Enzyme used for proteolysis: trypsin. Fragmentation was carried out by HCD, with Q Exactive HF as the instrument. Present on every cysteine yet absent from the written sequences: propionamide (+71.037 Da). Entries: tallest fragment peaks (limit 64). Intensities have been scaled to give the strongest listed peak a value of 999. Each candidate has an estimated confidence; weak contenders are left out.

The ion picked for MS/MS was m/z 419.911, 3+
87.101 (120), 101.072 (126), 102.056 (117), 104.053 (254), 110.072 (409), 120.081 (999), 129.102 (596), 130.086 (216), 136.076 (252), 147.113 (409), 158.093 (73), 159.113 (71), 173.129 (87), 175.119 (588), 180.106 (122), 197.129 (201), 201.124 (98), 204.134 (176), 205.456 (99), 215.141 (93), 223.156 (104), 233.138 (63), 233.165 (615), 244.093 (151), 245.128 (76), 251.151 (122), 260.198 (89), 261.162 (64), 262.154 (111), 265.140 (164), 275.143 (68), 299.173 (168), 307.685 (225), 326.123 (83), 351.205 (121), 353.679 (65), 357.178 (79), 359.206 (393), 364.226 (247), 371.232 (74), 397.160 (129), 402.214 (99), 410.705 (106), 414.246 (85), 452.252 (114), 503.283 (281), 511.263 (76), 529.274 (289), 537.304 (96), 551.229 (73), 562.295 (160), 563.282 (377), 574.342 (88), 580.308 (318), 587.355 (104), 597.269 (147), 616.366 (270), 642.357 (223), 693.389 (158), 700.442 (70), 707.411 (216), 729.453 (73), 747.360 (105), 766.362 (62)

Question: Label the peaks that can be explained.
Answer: 147.113 is y1 +K | 260.198 is y2 +L | 503.283 is y4 +DQ | 616.366 is y5 +L | 729.453 is y6 +L | 414.246 is b3 +RKE | 529.274 is b4 +D | 265.140 is b4^2 | 642.357 is b5 +L | 129.102 is y1-H2O | 130.086 is y1-NH3 | 371.232 is y3-NH3 | 511.263 is b4-H2O | 101.072 is Q immonium | 102.056 is E immonium

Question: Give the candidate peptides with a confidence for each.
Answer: RKEDLLDQLK (almost certain)

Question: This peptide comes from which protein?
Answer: NF-kappa-B-repressing factor (NKRF, O15226), residues 665 to 674.